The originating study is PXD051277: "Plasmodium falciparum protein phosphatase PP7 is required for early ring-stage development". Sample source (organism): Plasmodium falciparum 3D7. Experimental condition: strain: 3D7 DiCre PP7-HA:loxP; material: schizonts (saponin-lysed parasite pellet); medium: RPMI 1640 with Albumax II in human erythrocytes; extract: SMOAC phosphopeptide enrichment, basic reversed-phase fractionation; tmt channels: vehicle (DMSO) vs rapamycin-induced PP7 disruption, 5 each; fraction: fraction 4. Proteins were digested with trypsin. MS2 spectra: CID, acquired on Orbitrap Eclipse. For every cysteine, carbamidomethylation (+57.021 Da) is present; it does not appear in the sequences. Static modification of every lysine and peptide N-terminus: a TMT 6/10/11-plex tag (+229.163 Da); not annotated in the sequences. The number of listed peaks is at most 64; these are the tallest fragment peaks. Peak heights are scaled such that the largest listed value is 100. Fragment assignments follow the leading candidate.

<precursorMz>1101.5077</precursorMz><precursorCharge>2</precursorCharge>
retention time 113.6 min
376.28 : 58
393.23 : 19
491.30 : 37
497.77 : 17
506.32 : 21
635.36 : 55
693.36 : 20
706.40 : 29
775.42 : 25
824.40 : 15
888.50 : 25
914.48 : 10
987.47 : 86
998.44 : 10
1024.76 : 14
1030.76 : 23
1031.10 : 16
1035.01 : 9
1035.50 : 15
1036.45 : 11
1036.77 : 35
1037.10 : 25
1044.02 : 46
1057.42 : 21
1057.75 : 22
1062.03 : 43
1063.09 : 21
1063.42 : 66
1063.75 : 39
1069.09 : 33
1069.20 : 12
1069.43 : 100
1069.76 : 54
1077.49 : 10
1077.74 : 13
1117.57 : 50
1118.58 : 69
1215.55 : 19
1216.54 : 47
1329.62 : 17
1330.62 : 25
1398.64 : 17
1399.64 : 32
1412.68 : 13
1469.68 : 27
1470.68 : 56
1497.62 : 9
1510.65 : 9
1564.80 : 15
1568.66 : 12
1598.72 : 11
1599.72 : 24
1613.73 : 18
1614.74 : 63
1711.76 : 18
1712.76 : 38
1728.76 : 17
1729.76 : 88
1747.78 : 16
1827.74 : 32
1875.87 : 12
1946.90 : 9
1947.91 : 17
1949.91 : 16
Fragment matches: 376.28 -> y1, 393.23 -> b1, 491.30 -> y2, 506.32 -> b2, 635.36 -> b3, 693.36 -> y4, 706.40 -> b4, 775.42 -> b5-H3PO4, 824.40 -> y5, 888.50 -> b6-H3PO4, 987.47 -> y6, 1117.57 -> b8-H3PO4, 1118.58 -> b8-H3PO4 13C, 1215.55 -> b8, 1216.54 -> y8, 1329.62 -> y9, 1330.62 -> y9 13C, 1398.64 -> y10-H3PO4, 1469.68 -> y11-H3PO4, 1598.72 -> y12-H3PO4, 1613.73 -> b12-H3PO4, 1728.76 -> b13-H3PO4
Top hit: YLEAS(+79.97)INDYMSDDK (confident)
Molecular formula: C87[13C]8H147N18[15N]2O35PS
Calculated monoisotopic mass: 2201.0005 Da
Mass error: +0.2 ppm
Matched intensity: 38%
Bonds covered: 11 of 13
Neutral mass: 2201.001 Da